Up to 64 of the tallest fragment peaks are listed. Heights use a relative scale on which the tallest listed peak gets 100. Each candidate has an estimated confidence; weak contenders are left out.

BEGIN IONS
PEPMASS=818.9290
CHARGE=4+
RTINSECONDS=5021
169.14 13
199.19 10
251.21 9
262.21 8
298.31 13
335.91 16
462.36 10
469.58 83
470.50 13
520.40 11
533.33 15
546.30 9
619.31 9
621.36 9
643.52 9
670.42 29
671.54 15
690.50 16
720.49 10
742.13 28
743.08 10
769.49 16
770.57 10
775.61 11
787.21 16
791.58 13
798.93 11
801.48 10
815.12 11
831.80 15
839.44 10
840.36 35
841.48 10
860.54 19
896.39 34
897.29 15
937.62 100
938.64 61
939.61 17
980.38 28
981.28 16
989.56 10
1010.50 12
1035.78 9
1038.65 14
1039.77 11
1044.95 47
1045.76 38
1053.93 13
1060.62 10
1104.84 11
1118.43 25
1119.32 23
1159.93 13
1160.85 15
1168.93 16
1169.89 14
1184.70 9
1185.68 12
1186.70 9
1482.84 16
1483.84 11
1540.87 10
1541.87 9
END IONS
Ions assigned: 262.21 [y2+]; 462.36 [y4+]; 533.33 [y5+]; 670.42 [y6+]; 335.91 [y6++]; 769.49 [y7+]; 840.36 [y8+]; 937.62 [y9+]; 469.58 [y9++]; 1038.65 [y10+]; 1185.68 [y11+]; 1482.84 [y14+]; 742.13 [y14++]; 1053.93 [y27+++]; 1184.70 [b8+]; 643.52 [b9++]; 1540.87 [b12+]; 839.44 [b13++]; 896.39 [b14++]; 980.38 [b16++]; 1118.43 [b18++]; 1168.93 [b19++]; 1035.78 [b17-H2O++]; 199.19 [a2+]; 1044.95 [b17++ or y20++]; 671.54 [y6+ isotope]; 770.57 [y7+ isotope]; 841.48 [y8+ isotope]; 938.64 [y9+ isotope]; 1039.77 [y10+ isotope]; 1186.70 [y11+ isotope]; 1483.84 [y14+ isotope]; 1541.87 [b12+ isotope]
Suggested sequence: LLSHC[Glutathione]LLVTLAAHLPAEFTPAVHASLDK (fair)
Neutral mass: 3271.687 Da

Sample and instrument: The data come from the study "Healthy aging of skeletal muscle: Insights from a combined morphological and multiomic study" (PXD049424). Species: Homo sapiens. The sample: material: skeletal muscle biopsy; clinical group: healthy (no neuromuscular disorder); extract: whole tissue protein lysate, tryptic digest. Protein cleavage by trypsin. Acquisition details: instrument Orbitrap Fusion Lumos, fragmentation HCD. Fragment tolerance: 0.5 m/z.